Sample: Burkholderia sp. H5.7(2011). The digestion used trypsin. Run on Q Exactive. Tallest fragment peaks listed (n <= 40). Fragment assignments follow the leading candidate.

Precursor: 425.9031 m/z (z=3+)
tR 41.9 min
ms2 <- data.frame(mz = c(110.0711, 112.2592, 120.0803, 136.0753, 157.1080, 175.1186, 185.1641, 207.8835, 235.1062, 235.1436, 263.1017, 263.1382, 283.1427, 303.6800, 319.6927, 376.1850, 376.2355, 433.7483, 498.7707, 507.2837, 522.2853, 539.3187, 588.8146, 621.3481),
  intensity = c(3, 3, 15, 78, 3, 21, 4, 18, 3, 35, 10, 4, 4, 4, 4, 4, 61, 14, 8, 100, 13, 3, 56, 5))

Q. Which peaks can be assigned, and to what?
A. 110.0711 Imm-H, 120.0803 Imm-F, 136.0753 Imm-Y, 157.1080 y1-H2O, 175.1186 y1, 235.1062 int. FD-CO, 235.1436 a2, 263.1017 int. FD, 263.1382 b2, 319.6927 y5²⁺, 376.1850 int. FDL, 376.2355 y6²⁺, 433.7483 y7²⁺, 498.7707 y8-NH3²⁺, 507.2837 y8²⁺, 522.2853 y4-NH3, 539.3187 y4, 588.8146 y9²⁺, 621.3481 y5-NH3

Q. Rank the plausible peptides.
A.
1. VYFDLVAHRR - secure, 99%

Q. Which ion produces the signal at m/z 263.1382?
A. Peak at m/z 263.1382, assigned b2: the first 2 residues (VY), charge 1+.

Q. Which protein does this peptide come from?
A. 2-oxoglutarate dehydrogenase E1 component (sucA, A0AB34W811, Burkholderia ubonensis), residues 838 to 847; number of other genes with the same peptide: 2.

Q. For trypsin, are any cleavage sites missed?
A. 1, located after R9.